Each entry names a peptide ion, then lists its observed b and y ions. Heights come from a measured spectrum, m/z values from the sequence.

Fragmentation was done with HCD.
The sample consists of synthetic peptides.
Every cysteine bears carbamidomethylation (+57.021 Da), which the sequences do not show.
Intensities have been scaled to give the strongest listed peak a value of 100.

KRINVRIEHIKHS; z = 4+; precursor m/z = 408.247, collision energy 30
mz 106.050 intensity 45 (y_1)
mz 242.648 intensity 31 (y_4++)
mz 243.109 intensity 48 (y_2)
mz 311.177 intensity 15 (y_5++)
mz 337.214 intensity 5 (b_8+++)
mz 371.204 intensity 24 (y_3)
mz 382.900 intensity 37 (b_9+++)
mz 384.254 intensity 7 (b_6++)
mz 420.595 intensity 2 (b_10+++)
mz 440.796 intensity 2 (b_7++)
mz 449.261 intensity 3 (y_11+++)
mz 463.293 intensity 29 (b_11+++)
mz 484.288 intensity 25 (y_4)
mz 501.295 intensity 6 (y_12+++)
mz 505.317 intensity 86 (b_8++)
mz 508.979 intensity 30 (b_12+++)
mz 573.846 intensity 100 (b_9++)
mz 630.388 intensity 33 (b_10++)
mz 694.436 intensity 48 (b_11++)

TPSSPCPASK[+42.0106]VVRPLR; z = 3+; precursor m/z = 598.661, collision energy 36
mz 175.119 intensity 10 (y_1)
mz 199.108 intensity 14 (b_2)
mz 286.140 intensity 4 (b_3)
mz 373.172 intensity 2 (b_4)
mz 385.256 intensity 6 (y_3)
mz 582.864 intensity 67 (y_10++)
mz 662.880 intensity 25 (y_11++)
mz 711.406 intensity 100 (y_12++)
mz 754.922 intensity 33 (y_13++)
mz 798.438 intensity 61 (y_14++)
mz 846.964 intensity 6 (y_15++)
mz 1164.721 intensity 6 (y_10)

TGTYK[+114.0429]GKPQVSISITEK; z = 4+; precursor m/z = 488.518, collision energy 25
mz 147.113 intensity 15 (y_1)
mz 159.076 intensity 9 (b_2)
mz 245.647 intensity 2 (y_4++)
mz 260.124 intensity 6 (b_3)
mz 276.155 intensity 5 (y_2)
mz 289.163 intensity 9 (y_5++)
mz 345.705 intensity 5 (y_6++)
mz 359.189 intensity 4 (b_9+++)
mz 377.203 intensity 38 (y_3)
mz 421.223 intensity 10 (b_11+++)
mz 490.287 intensity 21 (y_4)
mz 510.295 intensity 7 (y_13+++)
mz 538.280 intensity 23 (b_9++)
mz 559.305 intensity 9 (b_15+++)
mz 564.649 intensity 6 (y_14+++)
mz 577.319 intensity 100 (y_5)
mz 587.814 intensity 22 (b_10++)
mz 598.332 intensity 14 (y_15+++)
mz 617.339 intensity 9 (y_16+++)
mz 631.330 intensity 42 (b_11++)
mz 643.869 intensity 14 (y_12++)
mz 665.325 intensity 9 (b_5)
mz 687.872 intensity 8 (b_12++)
mz 690.403 intensity 36 (y_6)
mz 731.388 intensity 11 (b_13++)
mz 777.435 intensity 29 (y_7)

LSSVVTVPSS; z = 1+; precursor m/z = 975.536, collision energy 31
mz 193.082 intensity 3 (y_2)
mz 201.123 intensity 25 (b_2)
mz 288.155 intensity 8 (b_3)
mz 290.135 intensity 100 (y_3)
mz 387.224 intensity 38 (b_4)
mz 389.203 intensity 19 (y_4)
mz 486.292 intensity 32 (b_5)
mz 587.340 intensity 27 (b_6)
mz 686.408 intensity 13 (b_7)

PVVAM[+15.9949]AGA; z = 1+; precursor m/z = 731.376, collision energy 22
mz 296.197 intensity 12 (b_3)
mz 365.149 intensity 24 (y_4)
mz 367.234 intensity 24 (b_4)
mz 436.186 intensity 36 (y_5)
mz 514.269 intensity 72 (b_5)
mz 535.254 intensity 26 (y_6)
mz 585.307 intensity 100 (b_6)
mz 642.328 intensity 67 (b_7)

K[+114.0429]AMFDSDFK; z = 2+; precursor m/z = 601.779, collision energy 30
mz 147.113 intensity 19 (y_1)
mz 294.181 intensity 63 (y_2)
mz 314.182 intensity 24 (b_2)
mz 409.208 intensity 5 (y_3)
mz 445.223 intensity 27 (b_3)
mz 496.240 intensity 21 (y_4)
mz 592.291 intensity 6 (b_4)
mz 611.267 intensity 19 (y_5)
mz 707.318 intensity 10 (b_5)
mz 758.336 intensity 41 (y_6)
mz 889.376 intensity 100 (y_7)
mz 909.377 intensity 21 (b_7)
mz 960.413 intensity 47 (y_8)
mz 1056.446 intensity 4 (b_8)